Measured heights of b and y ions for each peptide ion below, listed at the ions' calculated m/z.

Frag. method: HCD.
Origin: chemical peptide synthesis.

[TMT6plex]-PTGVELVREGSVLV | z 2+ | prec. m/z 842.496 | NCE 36
118.086 2 y1
231.170 32 y2
428.271 28 b2
485.292 22 b3
541.332 22 b8^2
584.361 26 b4
605.853 16 b9^2
634.364 7 b10^2
677.880 39 b11^2
713.403 100 b5
727.414 62 b12^2
759.436 12 y7
783.956 73 b13^2
826.487 54 b6
858.504 12 y8
925.556 41 b7
971.588 28 y9
1100.631 19 y10
1199.699 10 y11
1256.721 30 y12
1357.769 17 y13
1453.821 5 b12

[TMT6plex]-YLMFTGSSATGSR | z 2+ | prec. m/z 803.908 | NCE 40
175.119 35 y1
262.151 4 y2
319.172 10 y3
393.234 100 b1
420.220 8 y4
491.257 7 y5
506.318 57 b2
578.289 6 y6
637.358 42 b3
665.321 4 y7
722.343 11 y8
784.427 17 b4
823.390 12 y9
885.474 7 b5
942.496 6 b6
970.459 13 y10
1029.528 5 b7
1101.499 14 y11
1116.560 3 b8
1214.583 12 y12
1432.698 2 b12

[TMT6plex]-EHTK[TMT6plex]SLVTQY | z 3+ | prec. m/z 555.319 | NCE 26
182.081 10 y1
310.140 7 y2
411.187 8 y3
477.792 7 b4^2
496.272 2 b2
521.308 7 b5^2
577.850 39 b6^2
627.385 100 b7^2
677.908 58 b8^2
741.938 33 b9^2

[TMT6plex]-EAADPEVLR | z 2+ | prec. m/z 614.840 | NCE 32
175.119 12 y1
359.213 6 b1
387.271 6 y3
430.250 3 b2
501.287 4 b3
613.367 100 y5
616.314 93 b4
842.409 12 b6
870.468 4 y8
941.478 5 b7
1054.562 4 b8

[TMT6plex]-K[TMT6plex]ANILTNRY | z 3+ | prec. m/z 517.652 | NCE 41
182.081 14 y1
294.218 14 b1^2
329.736 15 b2^2
338.182 4 y2
386.758 100 b3^2
443.300 62 b4^2
452.225 6 y3
499.842 40 b5^2
550.366 20 b6^2
553.273 17 y4
607.387 30 b7^2
666.357 26 y5
772.508 12 b3
779.441 12 y6
885.592 4 b4
893.484 11 y7
964.521 27 y8
998.676 4 b5

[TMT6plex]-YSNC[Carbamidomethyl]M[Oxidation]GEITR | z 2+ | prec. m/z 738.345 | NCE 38
175.119 100 y1
276.167 16 y2
389.251 47 y3
393.234 52 b1
480.266 20 b2
518.293 3 y4
575.315 24 y5
594.308 27 b3
754.339 32 b4
901.375 4 b5
958.396 2 b6
1083.456 5 y9
1087.439 7 b7
1200.523 2 b8
1301.570 2 b9

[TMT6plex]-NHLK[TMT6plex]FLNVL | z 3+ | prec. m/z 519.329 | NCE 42
132.102 8 y1
231.170 13 y2
241.140 39 b2^2
297.682 21 b3^2
344.213 41 b1
345.213 6 y3
476.311 76 b4^2
481.272 100 b2
549.845 35 b5^2
594.356 8 b3
606.387 14 b6^2
606.887 8 y8^2
663.408 28 b7^2

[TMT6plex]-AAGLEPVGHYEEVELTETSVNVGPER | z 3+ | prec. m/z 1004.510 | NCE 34
175.119 26 y1
301.207 14 b1
372.244 8 b2
401.214 5 y3
429.266 14 b3
458.236 13 y4
531.301 43 b9^2
542.350 28 b4
557.304 7 y5
612.832 14 b10^2
671.393 100 b5
677.354 29 b11^2
741.875 28 b12^2
768.445 13 b6
770.416 5 y7
791.409 11 b13^2
855.930 11 b14^2
857.448 13 y8
867.514 32 b7
912.472 4 b15^2
924.535 64 b8
958.495 20 y9
1061.594 7 b9
1087.538 18 y10
1188.585 30 y11
1301.670 25 y12
1430.712 21 y13
1529.781 11 y14
1658.823 8 y15
1787.866 8 y16
1950.929 5 y17

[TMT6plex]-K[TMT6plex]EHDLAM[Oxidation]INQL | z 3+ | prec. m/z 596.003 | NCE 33
132.102 3 y1
260.160 5 y2
358.739 1 b2^2
374.203 2 y3
427.268 3 b3^2
484.782 25 b4^2
541.324 17 b5^2
576.843 62 b6^2
650.360 100 b7^2
706.902 20 b8^2
763.924 24 b9^2
827.953 3 b10^2